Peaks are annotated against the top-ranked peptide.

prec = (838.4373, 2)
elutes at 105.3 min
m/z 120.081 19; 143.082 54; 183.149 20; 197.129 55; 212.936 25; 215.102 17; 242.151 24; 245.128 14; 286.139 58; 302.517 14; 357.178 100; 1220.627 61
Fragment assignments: y11 at 1220.627 | b2 +AA at 143.082 | b3 +V at 242.151 | b4 +D at 357.178 | VP internal at 197.129 | VD internal at 215.102 | AVD internal at 286.139 | F immonium at 120.081
Putative peptide: AAVDVPILANMTEFGK (90%)
Molecular formula: C75H122N18O23S
Monoisotopic mass: 1674.8651 Da
Explained intensity: 84%
Backbone bonds with an ion: 4 of 15
Residues the ladder does not order: P6-K16

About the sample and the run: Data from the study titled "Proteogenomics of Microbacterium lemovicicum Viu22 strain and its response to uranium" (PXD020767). Sample origin: Microbacterium sp. LEw-1055. The sample: strain: Viu22. The digesting enzyme was trypsin. Instrument = Q Exactive HF.